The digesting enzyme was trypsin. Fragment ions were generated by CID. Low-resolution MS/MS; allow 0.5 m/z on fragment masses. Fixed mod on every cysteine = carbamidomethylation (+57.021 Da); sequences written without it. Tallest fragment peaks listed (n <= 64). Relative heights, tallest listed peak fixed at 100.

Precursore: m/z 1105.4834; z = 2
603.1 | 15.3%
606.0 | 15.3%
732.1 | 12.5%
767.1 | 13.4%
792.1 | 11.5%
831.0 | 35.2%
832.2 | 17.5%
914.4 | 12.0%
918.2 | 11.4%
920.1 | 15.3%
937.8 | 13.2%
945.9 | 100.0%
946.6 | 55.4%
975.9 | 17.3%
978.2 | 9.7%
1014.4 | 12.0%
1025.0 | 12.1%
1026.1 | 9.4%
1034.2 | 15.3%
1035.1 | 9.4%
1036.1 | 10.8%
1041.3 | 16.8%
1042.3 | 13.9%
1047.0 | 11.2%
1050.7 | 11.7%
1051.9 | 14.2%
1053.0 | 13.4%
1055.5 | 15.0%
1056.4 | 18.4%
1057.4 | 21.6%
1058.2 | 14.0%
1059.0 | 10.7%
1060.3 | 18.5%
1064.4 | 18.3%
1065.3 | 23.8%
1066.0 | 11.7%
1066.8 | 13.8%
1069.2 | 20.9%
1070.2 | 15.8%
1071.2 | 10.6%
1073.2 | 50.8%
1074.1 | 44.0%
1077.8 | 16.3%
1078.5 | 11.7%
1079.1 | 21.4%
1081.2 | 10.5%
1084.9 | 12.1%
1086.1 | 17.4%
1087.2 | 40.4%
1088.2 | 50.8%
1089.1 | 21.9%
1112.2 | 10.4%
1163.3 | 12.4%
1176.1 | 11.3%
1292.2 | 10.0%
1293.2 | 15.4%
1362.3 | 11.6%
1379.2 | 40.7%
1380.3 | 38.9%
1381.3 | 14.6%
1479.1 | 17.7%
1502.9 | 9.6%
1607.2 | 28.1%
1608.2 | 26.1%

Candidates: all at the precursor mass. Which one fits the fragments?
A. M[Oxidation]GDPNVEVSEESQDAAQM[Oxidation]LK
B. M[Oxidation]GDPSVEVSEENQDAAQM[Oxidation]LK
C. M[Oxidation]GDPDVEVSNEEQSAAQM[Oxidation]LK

The answer is B. b and y ions matched to peaks: 5 for A, 15 for B and 4 for C.

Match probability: 0.99
Fragment assignments: 603.1: b6; 606.0: y5; 732.1: b7; 792.1: y7; 831.0: b8; 832.2: b8 M+1; 918.2: b9; 920.1: y8; 945.9: y17++; 1034.2: y9; 1035.1: y9 M+1; 1047.0: b10; 1163.3: y10; 1176.1: b11; 1292.2: y11; 1362.3: y12-NH3; 1379.2: y12; 1380.3: y12 M+1